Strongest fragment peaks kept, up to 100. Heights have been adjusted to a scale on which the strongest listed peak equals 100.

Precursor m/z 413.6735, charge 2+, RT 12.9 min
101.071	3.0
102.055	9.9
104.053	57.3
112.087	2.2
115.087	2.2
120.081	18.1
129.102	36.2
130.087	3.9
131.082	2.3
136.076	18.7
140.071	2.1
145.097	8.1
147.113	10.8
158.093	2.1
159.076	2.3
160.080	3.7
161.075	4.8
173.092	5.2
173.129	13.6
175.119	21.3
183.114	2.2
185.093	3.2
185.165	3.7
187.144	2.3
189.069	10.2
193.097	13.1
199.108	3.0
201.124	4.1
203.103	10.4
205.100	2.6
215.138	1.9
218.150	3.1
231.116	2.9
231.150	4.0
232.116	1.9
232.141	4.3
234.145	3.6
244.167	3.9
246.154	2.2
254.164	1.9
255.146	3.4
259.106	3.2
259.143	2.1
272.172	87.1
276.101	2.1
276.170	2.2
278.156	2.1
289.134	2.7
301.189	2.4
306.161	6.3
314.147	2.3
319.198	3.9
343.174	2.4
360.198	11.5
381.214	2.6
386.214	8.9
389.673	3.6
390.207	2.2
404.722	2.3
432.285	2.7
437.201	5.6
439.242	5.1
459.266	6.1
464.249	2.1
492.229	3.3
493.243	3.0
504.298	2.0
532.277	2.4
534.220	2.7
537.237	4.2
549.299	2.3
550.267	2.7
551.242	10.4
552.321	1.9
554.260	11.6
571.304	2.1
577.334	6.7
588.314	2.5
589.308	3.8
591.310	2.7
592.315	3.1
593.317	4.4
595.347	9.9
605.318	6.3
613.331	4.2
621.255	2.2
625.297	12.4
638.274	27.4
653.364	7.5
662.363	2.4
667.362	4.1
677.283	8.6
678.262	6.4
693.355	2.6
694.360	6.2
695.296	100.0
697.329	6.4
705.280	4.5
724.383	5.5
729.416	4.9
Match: MGSNMMR (prob. 99%)
Theoretical neutral mass: 825.3296 Da
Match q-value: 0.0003
Taxon: Cellulophaga lytica
Precursor neutral mass: 825.332 Da
Specificity: one end was not made by the enzyme
Interpreted peaks: 175.119 y1 | 306.161 y2 | 437.201 y3 | 551.242 y4 | 638.274 y5 | 695.296 y6 | 189.069 b2 | 276.101 b3 | 158.093 y1-NH3 | 289.134 y2-NH3 | 534.220 y4-NH3 | 621.255 y5-NH3 | 677.283 y6-H2O | 161.075 a2 | 259.106 GSN internal | 104.053 imm M | 112.087 imm R-NH3

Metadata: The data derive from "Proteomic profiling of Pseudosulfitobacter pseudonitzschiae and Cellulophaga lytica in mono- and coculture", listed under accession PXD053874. The study's record names Cellulophaga lytica and Pseudosulfitobacter pseudonitzschiae. Peptides were generated by digestion with trypsin. The measurements used Orbitrap Exploris 480 as the mass spectrometer and HCD for fragmentation.